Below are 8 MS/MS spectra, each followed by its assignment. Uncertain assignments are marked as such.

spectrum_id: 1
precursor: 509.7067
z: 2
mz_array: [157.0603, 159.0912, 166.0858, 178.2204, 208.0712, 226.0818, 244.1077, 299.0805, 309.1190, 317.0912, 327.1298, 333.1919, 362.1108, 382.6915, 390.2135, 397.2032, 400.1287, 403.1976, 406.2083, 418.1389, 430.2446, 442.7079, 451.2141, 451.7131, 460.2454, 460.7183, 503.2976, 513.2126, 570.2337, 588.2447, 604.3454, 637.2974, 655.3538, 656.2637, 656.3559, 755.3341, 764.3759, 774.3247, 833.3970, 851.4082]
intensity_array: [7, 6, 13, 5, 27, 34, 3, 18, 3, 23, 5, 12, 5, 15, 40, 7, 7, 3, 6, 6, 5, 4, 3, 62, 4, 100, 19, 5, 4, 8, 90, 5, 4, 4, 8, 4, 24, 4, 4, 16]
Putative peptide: S[+79.9663]SC[+57.0215]TIGWK
Estimated probability: 90%
Other possibilities: SS[+79.9663]C[+57.0215]TIGWK - 10%
Localization is not certain.
Calculated mass: 1017.3991 Da; Protein: Titin (Ttn, A2ASS6); Precursor neutral mass: 1017.399 Da
Interpreted peaks, taking the likeliest candidate: {"y(2)+": 333.1919, "y(3)+": 390.2135, "y(4)+": 503.2976, "y(5)+": 604.3454, "y(6)+": 764.3759, "y(6)++": 382.6915, "y(7)+": 851.4082, "y(7)-H2O+": 833.3970, "b(2)-H3PO4+": 157.0603, "b(3)-H3PO4+": 317.0912, "b(4)-H3PO4+": 418.1389, "b(6)-H3PO4+": 588.2447, "b(7)-H3PO4+": 774.3247, "prec-H3PO4++": 460.7183, "int. GW": 244.1077, "imm W": 159.0912}

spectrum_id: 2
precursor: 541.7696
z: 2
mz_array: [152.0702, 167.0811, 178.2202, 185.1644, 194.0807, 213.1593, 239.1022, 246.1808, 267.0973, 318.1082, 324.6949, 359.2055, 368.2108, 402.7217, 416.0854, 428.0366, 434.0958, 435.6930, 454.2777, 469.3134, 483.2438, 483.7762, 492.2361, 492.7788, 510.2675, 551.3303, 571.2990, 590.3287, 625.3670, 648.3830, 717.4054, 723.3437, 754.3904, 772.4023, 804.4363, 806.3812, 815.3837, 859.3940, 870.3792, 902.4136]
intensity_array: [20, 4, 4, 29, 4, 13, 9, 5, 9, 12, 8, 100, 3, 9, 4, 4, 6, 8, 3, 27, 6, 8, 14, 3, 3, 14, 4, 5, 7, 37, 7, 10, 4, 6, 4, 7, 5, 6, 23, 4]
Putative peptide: VLM[+15.9949]SS[+79.9663]PPKK
Estimated probability: 80%
Other possibilities: VLM[+15.9949]S[+79.9663]SPPKK - 20%
Localization is not certain.
Protein: Nascent polypeptide-associated complex subunit alpha, muscle-specific form (Naca, P70670); Precursor neutral mass: 1081.525 Da
Interpreted peaks, taking the likeliest candidate: {"y(4)+": 469.3134, "y(6)+": 723.3437, "y(7)+": 870.3792, "y(7)++": 435.6930, "y(8)++": 492.2361, "b(2)+": 213.1593, "y(6)-H3PO4+": 625.3670, "y(7)-H3PO4+": 772.4023, "y(7)-CH4SO+": 806.3812, "a(2)+": 185.1644, "prec-H3PO4++": 492.7788}

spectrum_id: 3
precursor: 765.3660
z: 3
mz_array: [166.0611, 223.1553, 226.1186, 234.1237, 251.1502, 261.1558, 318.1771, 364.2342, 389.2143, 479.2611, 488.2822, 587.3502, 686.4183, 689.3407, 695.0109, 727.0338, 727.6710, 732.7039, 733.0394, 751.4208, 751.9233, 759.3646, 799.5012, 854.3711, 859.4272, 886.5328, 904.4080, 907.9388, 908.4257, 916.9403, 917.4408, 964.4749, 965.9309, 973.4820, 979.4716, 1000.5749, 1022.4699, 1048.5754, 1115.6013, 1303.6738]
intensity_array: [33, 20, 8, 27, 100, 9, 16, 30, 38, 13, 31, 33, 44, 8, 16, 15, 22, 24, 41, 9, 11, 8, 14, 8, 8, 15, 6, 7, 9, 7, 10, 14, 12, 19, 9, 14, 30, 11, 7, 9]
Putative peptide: IHLDC[+57.0215]S[+79.9663]GKTSDNSIVVVAGNK
Estimated probability: 75%
Other possibilities: IHLDC[+57.0215]SGKTS[+79.9663]DNSIVVVAGNK - 15%; IHLDC[+57.0215]SGKT[+79.9663]SDNSIVVVAGNK - 10%
Localization is not certain.
Protein: Myosin-binding protein C, fast-type (Mybpc2, Q5XKE0); Precursor neutral mass: 2293.076 Da
Interpreted peaks, taking the likeliest candidate: {"y(2)+": 261.1558, "y(3)+": 318.1771, "y(4)+": 389.2143, "y(5)+": 488.2822, "y(6)+": 587.3502, "y(7)+": 686.4183, "y(8)+": 799.5012, "y(9)+": 886.5328, "y(10)+": 1000.5749, "y(11)+": 1115.6013, "y(13)+": 1303.6738, "y(17)++": 908.4257, "y(18)++": 965.9309, "y(19)++": 1022.4699, "y(20)+++": 727.6710, "b(2)+": 251.1502, "b(3)+": 364.2342, "b(4)+": 479.2611, "b(15)++": 854.3711, "y(17)-H3PO4++": 859.4272, "y(18)-H3PO4++": 916.9403, "y(19)-H3PO4++": 973.4820, "a(2)+": 223.1553, "prec-H3PO4+++": 732.7039, "prec-H2O+++": 759.3646, "prec-H3PO4+++ M+1": 733.0394, "y(18)-H3PO4++ M+1": 917.4408}

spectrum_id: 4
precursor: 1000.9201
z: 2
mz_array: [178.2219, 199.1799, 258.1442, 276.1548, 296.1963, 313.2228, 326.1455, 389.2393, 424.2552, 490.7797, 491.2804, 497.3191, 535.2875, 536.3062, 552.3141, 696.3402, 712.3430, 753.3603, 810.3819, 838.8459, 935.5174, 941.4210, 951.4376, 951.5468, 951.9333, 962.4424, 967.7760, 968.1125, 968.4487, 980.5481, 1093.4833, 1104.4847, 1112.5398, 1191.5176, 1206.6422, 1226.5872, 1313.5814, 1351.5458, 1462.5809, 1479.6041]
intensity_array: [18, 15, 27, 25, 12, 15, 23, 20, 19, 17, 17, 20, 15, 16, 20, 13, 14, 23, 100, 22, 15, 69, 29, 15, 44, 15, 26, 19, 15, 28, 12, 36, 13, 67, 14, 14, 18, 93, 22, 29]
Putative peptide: LLS[+79.9663]QQC[+57.0215]SYMGGC[+57.0215]FLEK
Estimated probability: 99%
Calculated mass: 1999.8243 Da; Protein: Sarcalumenin (Srl, Q7TQ48); Precursor neutral mass: 1999.826 Da
Interpreted peaks: {"y(2)+": 276.1548, "y(3)+": 389.2393, "y(4)+": 536.3062, "y(5)+": 696.3402, "y(6)+": 753.3603, "y(7)+": 810.3819, "y(8)+": 941.4210, "y(9)+": 1104.4847, "y(10)+": 1191.5176, "y(11)+": 1351.5458, "y(12)+": 1479.6041, "y(2)-H2O+": 258.1442, "y(12)-NH3+": 1462.5809, "y(14)-H3PO4++": 838.8459, "b(3)-H3PO4+": 296.1963, "b(4)-H3PO4+": 424.2552, "b(5)-H3PO4+": 552.3141, "b(6)-H3PO4+": 712.3430, "b(8)-H3PO4+": 962.4424, "b(9)-H3PO4+": 1093.4833, "a(2)+": 199.1799, "prec-H3PO4++": 951.9333}

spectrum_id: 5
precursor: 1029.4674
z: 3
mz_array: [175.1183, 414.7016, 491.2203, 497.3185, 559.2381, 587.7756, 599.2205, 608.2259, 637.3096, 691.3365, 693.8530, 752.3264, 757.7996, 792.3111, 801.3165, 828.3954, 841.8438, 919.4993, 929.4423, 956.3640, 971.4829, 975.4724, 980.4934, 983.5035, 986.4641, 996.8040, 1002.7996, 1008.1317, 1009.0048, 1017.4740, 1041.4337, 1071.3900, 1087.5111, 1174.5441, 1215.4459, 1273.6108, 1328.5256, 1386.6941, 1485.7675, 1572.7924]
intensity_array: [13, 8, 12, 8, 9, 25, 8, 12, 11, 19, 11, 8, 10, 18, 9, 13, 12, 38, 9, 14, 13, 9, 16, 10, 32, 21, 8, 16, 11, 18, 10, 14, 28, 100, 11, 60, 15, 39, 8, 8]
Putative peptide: M[+15.9949]RNS[+79.9663]QSGVDSGIGESVLVSTGTHTVNSDR
Estimated probability: 50%
Other possibilities: M[+15.9949]RNSQS[+79.9663]GVDSGIGESVLVSTGTHTVNSDR - 50%
Localization is not certain.
Protein: STE20-related kinase adapter protein beta (Stradb, Q8K4T3); Precursor neutral mass: 3085.380 Da
Interpreted peaks, taking the likeliest candidate: {"y(1)+": 175.1183, "y(4)+": 491.2203, "y(6)+": 691.3365, "y(7)+": 828.3954, "y(7)++": 414.7016, "y(8)+": 929.4423, "y(9)+": 986.4641, "y(10)+": 1087.5111, "y(11)+": 1174.5441, "y(11)++": 587.7756, "y(12)+": 1273.6108, "y(12)++": 637.3096, "y(13)+": 1386.6941, "y(13)++": 693.8530, "y(14)+": 1485.7675, "y(15)+": 1572.7924, "b(8)+": 956.3640, "b(9)+": 1071.3900, "b(11)+": 1215.4459, "b(11)++": 608.2259, "b(12)+": 1328.5256, "b(14)++": 757.7996, "b(15)++": 801.3165, "b(11)-H3PO4++": 559.2381, "b(11)-H2O++": 599.2205, "b(15)-H3PO4++": 752.3264, "b(15)-H2O++": 792.3111, "b(16)-H2O++": 841.8438, "prec-H3PO4+++": 996.8040, "prec-CH4SO+++": 1008.1317}

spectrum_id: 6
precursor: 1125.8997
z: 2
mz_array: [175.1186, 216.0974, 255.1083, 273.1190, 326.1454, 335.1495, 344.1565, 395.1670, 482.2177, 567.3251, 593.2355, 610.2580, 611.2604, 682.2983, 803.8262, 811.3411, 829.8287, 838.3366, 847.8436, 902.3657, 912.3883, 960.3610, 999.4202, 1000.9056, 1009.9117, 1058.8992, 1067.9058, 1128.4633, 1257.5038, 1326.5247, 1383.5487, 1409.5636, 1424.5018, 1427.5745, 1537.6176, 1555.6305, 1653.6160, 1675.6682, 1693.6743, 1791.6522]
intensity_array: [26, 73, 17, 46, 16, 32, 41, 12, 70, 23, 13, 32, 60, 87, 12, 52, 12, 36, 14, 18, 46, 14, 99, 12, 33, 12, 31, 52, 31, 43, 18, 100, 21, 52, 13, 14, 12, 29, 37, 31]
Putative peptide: NTGASS[+79.9663]GATS[+79.9663]EESTEAEFC[+57.0215]R
Estimated probability: 60%
Other possibilities: NTGAS[+79.9663]SGATS[+79.9663]EESTEAEFC[+57.0215]R - 40%
Localization is not certain.
Protein: Stromal interaction molecule 1 (Stim1, P70302); Precursor neutral mass: 2249.785 Da
Interpreted peaks, taking the likeliest candidate: {"y(1)+": 175.1186, "y(2)+": 335.1495, "y(3)+": 482.2177, "y(4)+": 611.2604, "y(5)+": 682.2983, "y(6)+": 811.3411, "y(7)+": 912.3883, "y(8)+": 999.4202, "y(9)+": 1128.4633, "y(10)+": 1257.5038, "y(11)+": 1424.5018, "y(14)+": 1653.6160, "b(2)+": 216.0974, "b(3)+": 273.1190, "b(4)+": 344.1565, "y(11)-H3PO4+": 1326.5247, "y(12)-H3PO4+": 1427.5745, "y(14)-H3PO4+": 1555.6305, "b(3)-H2O+": 255.1083, "b(4)-H2O+": 326.1454}

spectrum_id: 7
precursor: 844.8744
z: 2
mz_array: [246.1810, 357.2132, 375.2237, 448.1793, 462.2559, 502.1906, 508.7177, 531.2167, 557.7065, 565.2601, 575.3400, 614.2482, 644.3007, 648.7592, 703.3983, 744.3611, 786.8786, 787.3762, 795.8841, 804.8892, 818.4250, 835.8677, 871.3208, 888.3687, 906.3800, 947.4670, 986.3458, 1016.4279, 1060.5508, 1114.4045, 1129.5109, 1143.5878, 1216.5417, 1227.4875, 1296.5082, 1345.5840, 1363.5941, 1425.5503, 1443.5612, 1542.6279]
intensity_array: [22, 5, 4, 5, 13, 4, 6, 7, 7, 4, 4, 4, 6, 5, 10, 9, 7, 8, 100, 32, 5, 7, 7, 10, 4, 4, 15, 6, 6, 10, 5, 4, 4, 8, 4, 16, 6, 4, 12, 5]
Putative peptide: MC[+57.0215]RT[+79.9663]LEDQLSEVK
Estimated probability: 99%
Calculated mass: 1687.7311 Da; Protein: Myosin-4 (Myh4, Q5SX39); Precursor neutral mass: 1687.734 Da
Interpreted peaks: {"y(2)+": 246.1810, "y(3)+": 375.2237, "y(4)+": 462.2559, "y(5)+": 575.3400, "y(6)+": 703.3983, "y(7)+": 818.4250, "y(8)+": 947.4670, "y(9)+": 1060.5508, "b(3)+": 448.1793, "b(6)+": 871.3208, "b(7)+": 986.3458, "b(8)+": 1114.4045, "b(8)++": 557.7065, "b(9)+": 1227.4875, "b(9)++": 614.2482, "b(11)+": 1443.5612, "b(12)+": 1542.6279, "y(3)-H2O+": 357.2132, "y(10)-H3PO4+": 1143.5878, "b(4)-H3PO4+": 531.2167, "b(5)-H3PO4+": 644.3007, "b(7)-H3PO4+": 888.3687, "b(8)-H3PO4+": 1016.4279, "b(8)-H3PO4++": 508.7177, "b(9)-H3PO4+": 1129.5109, "b(9)-H3PO4++": 565.2601, "b(10)-H3PO4+": 1216.5417, "b(10)-H2O+": 1296.5082, "b(10)-H2O++": 648.7592, "b(11)-H3PO4+": 1345.5840, "b(11)-H2O+": 1425.5503, "prec-H3PO4++": 795.8841, "prec-H2O++": 835.8677}

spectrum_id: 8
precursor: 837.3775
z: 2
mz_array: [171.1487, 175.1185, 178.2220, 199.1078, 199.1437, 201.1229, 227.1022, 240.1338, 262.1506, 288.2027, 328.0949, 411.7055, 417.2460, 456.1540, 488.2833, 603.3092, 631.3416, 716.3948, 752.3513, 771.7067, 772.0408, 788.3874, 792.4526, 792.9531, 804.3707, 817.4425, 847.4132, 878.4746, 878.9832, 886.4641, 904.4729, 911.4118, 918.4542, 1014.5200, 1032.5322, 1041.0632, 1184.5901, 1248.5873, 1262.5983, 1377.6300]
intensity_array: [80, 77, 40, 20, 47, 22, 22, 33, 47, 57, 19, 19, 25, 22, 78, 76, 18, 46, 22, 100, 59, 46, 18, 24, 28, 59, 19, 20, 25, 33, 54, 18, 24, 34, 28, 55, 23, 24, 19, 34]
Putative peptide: VVES[+79.9663]M[+15.9949]QSTLDAEIR
Estimated probability: 98%
Calculated mass: 1672.7379 Da; Precursor neutral mass: 1672.740 Da
Interpreted peaks: {"y(1)+": 175.1185, "y(2)+": 288.2027, "y(3)+": 417.2460, "y(4)+": 488.2833, "y(5)+": 603.3092, "y(6)+": 716.3948, "y(7)+": 817.4425, "y(8)+": 904.4729, "y(9)+": 1032.5322, "b(2)+": 199.1437, "y(8)-H2O+": 886.4641, "y(9)-H2O+": 1014.5200, "y(11)-H3PO4+": 1248.5873, "y(12)-H3PO4+": 1377.6300, "a(2)+": 171.1487, "prec-H3PO4++": 788.3874}

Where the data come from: The origin of the sample is Mus musculus.